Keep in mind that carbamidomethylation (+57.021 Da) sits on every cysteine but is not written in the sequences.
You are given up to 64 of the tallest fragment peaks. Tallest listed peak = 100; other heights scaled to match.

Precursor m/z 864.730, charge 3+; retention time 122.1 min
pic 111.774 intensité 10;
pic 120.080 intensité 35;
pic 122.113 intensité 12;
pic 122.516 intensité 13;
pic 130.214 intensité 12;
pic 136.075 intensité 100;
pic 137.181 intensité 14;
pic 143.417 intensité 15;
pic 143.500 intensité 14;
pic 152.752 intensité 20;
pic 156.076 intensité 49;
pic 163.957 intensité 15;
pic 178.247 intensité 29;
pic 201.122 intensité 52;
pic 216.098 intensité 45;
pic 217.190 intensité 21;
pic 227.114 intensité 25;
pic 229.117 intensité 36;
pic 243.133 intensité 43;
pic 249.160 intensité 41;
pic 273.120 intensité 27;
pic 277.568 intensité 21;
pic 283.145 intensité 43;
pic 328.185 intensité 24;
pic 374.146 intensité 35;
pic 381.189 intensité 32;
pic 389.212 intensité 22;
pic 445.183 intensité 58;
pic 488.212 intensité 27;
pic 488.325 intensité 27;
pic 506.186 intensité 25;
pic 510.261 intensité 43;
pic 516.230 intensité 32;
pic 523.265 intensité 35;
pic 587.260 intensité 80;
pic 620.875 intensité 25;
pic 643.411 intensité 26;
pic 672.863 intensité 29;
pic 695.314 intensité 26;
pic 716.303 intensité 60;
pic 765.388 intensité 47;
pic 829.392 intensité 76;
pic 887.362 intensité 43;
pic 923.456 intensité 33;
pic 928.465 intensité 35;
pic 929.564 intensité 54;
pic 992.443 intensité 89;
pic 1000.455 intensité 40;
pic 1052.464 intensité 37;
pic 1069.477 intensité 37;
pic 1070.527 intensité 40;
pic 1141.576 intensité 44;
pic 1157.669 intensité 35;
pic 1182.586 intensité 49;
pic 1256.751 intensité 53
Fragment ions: 120.080 F immonium | 136.075 Y immonium | 156.076 y1 | 227.114 y2 | 273.120 int(QSG) | 283.145 a2 | 374.146 y3 | 381.189 y4-CH4SO | 445.183 y4 | 506.186 int(FDQD) | 516.230 y5 | 523.265 y6-CH4SO | 587.260 y6 | 716.303 y7 | 765.388 y8-CH4SO | 829.392 y8 | 887.362 b7 | 992.443 y9 | 1000.455 b8 | 1069.477 b9-H2O
ID: YFDQDAFLSQSGQLYLEAAAM(ox)AH
How sure: secure
Molecular formula: C116H166N28O38S
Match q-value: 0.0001
Organism: Staphylococcus aureus
Precursor neutral mass: 2591.168 Da
Cleavage: one end was not made by the enzyme
Stretches of unproven order: Y1-F7, S9-L14

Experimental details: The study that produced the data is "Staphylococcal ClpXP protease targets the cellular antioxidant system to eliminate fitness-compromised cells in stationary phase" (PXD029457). The material is from Staphylococcus aureus. Protein digestion was performed with trypsin. The measurements were made on Orbitrap Fusion Lumos.